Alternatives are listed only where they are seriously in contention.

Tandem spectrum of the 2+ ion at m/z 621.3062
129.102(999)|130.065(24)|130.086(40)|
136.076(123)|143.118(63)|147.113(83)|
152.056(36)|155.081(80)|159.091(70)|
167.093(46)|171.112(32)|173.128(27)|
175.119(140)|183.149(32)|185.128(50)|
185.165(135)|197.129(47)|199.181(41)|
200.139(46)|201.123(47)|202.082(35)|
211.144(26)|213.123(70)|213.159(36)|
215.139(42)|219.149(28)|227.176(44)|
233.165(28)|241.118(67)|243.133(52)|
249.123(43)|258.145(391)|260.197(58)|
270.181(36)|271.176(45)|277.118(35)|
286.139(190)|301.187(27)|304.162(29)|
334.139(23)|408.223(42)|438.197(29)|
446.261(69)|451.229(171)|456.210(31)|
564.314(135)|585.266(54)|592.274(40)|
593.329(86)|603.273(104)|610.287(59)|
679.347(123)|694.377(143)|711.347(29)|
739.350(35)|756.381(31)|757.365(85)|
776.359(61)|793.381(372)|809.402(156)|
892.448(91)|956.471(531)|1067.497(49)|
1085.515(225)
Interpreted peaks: [(147.113, "y1+ +K"), (260.197, "y2+ +L"), (446.261, "y4+ +GE"), (593.329, "y5+ +F"), (694.377, "y6+ +T"), (809.402, "y7+ +D"), (956.471, "y8+ +F"), (1085.515, "y9+ +E"), (286.139, "b2+ +[Carbamidomethyl]-VE"), (130.086, "y1-NH3+"), (1067.497, "y9-H2O+"), (129.102, "a1+"), (258.145, "a2+"), (215.139, "EL-CO internal"), (243.133, "EL internal"), (249.123, "TF internal"), (277.118, "EF internal"), (334.139, "FGE internal")]
Peptide call: [Carbamidomethyl]-VEFDTFGELK
Posterior probability: 0.85
Also possible: other (0.15)
Mods: carbamidomethylation on the N-terminus; Calculated monoisotopic mass: 1240.5976 Da; Cleavages seen: 8 of 9; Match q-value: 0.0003; Species: Mus musculus; Observed mass: 1240.598 Da

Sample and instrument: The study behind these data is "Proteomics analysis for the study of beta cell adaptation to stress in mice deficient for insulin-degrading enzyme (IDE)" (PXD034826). The sample originates from Mus musculus. Conditions of this sample: strain: NOD; material: pancreatic islets. The sample was digested using trypsin. For these measurements the instrument was timsTOF. Note that fragments of known charge are reported as if singly charged.